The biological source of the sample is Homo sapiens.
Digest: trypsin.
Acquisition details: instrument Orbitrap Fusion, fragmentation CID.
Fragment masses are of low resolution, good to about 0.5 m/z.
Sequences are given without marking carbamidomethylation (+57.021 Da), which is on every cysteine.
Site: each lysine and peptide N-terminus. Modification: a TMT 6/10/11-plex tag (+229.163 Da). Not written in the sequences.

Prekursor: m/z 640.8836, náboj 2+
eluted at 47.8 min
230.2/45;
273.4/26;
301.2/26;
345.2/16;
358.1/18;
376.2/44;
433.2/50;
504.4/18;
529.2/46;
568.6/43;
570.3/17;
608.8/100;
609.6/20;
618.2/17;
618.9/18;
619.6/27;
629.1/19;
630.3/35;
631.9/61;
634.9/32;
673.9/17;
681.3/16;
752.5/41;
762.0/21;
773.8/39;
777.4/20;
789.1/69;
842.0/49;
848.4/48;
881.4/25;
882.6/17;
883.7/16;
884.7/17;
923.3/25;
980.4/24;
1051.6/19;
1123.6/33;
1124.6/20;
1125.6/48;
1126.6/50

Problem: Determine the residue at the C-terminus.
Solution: K (lysine).

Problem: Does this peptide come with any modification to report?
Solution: None.

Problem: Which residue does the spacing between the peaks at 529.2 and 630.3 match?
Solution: A gap of 101.1 fits threonine (T), residue mass 101.0.

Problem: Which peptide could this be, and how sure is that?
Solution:
* AVETFQK (prob. 99%)

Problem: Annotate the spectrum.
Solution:
- b_1, 301.2
- y_1, 376.2
- y_2, 504.4
- b_3, 529.2
- b_4, 630.3
- prec-H2O++, 631.9
- y_4, 752.5
- b_5, 777.4
- y_5, 881.4
- y_5 13C, 882.6
- y_6, 980.4

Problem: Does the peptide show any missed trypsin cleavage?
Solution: Missed sites: 0.